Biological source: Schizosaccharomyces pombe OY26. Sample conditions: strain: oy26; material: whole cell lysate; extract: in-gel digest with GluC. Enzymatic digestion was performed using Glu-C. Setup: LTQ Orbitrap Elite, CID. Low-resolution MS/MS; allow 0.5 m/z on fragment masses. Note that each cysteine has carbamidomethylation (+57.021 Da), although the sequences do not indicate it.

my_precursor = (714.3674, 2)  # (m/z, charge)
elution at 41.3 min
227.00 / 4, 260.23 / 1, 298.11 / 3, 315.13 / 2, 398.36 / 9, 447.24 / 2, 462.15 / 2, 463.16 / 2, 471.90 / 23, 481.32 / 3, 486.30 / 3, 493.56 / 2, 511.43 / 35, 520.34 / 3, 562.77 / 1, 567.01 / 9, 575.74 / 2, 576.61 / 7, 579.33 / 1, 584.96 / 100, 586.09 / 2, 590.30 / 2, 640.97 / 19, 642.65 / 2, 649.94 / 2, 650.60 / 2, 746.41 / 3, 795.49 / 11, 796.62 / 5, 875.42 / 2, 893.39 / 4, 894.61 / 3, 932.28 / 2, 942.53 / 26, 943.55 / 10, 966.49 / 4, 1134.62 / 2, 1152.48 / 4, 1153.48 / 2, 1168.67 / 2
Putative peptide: SGDPEPVRKWKE
Probability: 0.99
Elemental formula: C63H98N18O20 | Monoisotopic mass: 1426.7205 Da | Precursor mass error: -0.2 ppm | Matched intensity: 61% | Protein match: Clathrin light chain (clc1, Q9USP6) | Taxon: Schizosaccharomyces pombe
Identified fragments:
590.30 → y4
746.41 → y5
942.53 → y7
471.90 → y7^2
584.96 → y9^2
486.30 → b5
966.49 → b9
1152.48 → b10
640.97 → b11^2
1134.62 → b10-H2O
943.55 → y7 isotope
1153.48 → b10 isotope